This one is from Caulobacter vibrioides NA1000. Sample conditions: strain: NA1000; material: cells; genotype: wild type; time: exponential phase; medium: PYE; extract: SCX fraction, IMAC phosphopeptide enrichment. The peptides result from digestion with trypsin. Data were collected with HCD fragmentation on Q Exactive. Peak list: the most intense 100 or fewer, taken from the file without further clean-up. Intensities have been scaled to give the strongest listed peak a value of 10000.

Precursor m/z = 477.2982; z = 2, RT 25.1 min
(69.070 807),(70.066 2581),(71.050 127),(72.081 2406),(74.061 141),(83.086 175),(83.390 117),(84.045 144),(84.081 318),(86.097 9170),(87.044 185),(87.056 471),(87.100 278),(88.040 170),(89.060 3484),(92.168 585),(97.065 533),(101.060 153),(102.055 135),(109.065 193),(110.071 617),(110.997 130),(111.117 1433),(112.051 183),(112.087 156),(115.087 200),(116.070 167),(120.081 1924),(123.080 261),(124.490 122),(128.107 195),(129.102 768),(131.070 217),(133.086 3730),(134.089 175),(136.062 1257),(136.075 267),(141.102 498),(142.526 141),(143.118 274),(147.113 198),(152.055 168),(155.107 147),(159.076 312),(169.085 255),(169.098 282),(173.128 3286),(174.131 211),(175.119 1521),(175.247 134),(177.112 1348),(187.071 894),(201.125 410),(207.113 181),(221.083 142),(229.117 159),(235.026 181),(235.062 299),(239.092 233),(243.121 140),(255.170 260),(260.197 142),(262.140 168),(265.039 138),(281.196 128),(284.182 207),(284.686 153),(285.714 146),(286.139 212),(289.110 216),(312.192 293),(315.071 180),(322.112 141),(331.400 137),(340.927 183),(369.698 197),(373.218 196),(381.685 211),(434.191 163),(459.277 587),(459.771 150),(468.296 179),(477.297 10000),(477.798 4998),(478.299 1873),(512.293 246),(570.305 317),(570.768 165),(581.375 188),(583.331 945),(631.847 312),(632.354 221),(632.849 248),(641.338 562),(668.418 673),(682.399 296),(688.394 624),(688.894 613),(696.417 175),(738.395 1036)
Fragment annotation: no ion series assigned
Plausible peptides: no reliable match